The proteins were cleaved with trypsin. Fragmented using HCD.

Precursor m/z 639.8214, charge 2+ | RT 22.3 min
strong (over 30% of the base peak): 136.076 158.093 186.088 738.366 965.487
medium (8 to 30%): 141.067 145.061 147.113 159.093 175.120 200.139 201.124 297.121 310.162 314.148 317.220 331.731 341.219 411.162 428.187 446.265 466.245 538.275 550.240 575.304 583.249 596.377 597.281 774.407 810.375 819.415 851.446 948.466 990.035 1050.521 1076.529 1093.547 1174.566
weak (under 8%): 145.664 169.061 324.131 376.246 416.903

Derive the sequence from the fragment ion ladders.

Precursor m/z 639.8214 at 2+ works out to 1277.628 Da neutral mass.

y series, read from the C-terminus, starting from water plus a proton (19.018):
y1 147.113: +128.095 = K
y3 317.220: +170.107 = perhaps A + V, or G + L/I (order unknown)
y4 446.265: +129.045 = E
y5 575.304: +129.039 = E
y6 738.366: +163.062 = Y
y7 851.446: +113.080 = L/I
y8 965.487: +114.041 = N
y9 1093.547: +128.060 = Q
Step from the final y ion to the whole peptide (MH+): 185.09 = perhaps A + N, or G + Q (order unknown)

Reading the b ions from the N-terminus, with a proton (1.007) as the start:
b2 186.088: +185.081 = perhaps A + N, or G + Q (order unknown)
b3 314.148: +128.060 = Q
b4 428.187: +114.039 = N

Combined: <gap 185.081>QNLYEE<gap 170.107>K. These steps give only the mass of each gap. Any L could be I.

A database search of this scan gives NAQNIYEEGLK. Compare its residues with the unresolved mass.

185.081 = NA (calculated 185.080)
170.107 = GL (calculated 170.106)
Its calculated mass is 1277.625 Da, and the precursor gives 1277.628.

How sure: 0.99
Explained peaks:
ion	m/z
Imm-Y	136.076
y6	738.366
a2	158.093
b2	186.088
y8	965.487
y5	575.304
y9-NH3	1076.529
y1	147.113
y7	851.446
y3	317.220
y9	1093.547
y9-H2O++	538.275
y4	446.265
b3	314.148
b4-NH3	411.162
b3-NH3	297.121
y8-NH3	948.466
b4	428.187
b2-NH3	169.061